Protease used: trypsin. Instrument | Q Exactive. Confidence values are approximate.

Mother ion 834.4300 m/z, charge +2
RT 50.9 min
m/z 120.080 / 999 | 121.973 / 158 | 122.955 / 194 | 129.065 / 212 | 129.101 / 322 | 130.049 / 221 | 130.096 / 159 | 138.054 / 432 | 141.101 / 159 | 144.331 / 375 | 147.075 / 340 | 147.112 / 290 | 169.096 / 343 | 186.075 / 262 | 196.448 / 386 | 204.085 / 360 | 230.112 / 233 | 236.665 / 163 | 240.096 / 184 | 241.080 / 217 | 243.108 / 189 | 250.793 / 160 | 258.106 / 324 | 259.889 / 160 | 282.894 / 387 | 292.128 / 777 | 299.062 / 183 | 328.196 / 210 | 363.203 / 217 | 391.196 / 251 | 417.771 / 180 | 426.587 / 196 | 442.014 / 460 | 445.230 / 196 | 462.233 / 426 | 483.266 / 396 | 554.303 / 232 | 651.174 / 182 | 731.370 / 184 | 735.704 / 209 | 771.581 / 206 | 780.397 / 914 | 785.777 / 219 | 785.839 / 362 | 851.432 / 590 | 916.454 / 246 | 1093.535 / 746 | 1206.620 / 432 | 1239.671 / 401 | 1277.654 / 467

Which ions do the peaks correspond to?
  147.112 y1
  483.266 y4
  554.303 y5
  780.397 y7
  851.432 y8
  1093.535 y10
  1206.620 y11
  1277.654 y12
  292.128 b3
  391.196 b4
  462.233 b5
  129.101 y1-H2O
  328.196 y3-H2O
  363.203 a4
  141.101 int. AP-CO
  169.096 int. AP
  243.108 int. NQ
  120.080 immonium F

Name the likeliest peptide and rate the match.
SGFVALNQAPEAHQAK
Conf.: confident, 99%
Competing matches: none found

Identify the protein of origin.
ATP-dependent RNA helicase (DDX1, A0A671WIC3), residues 253 to 268.

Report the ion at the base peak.
m/z 120.080 is immonium F: the immonium ion of phenylalanine.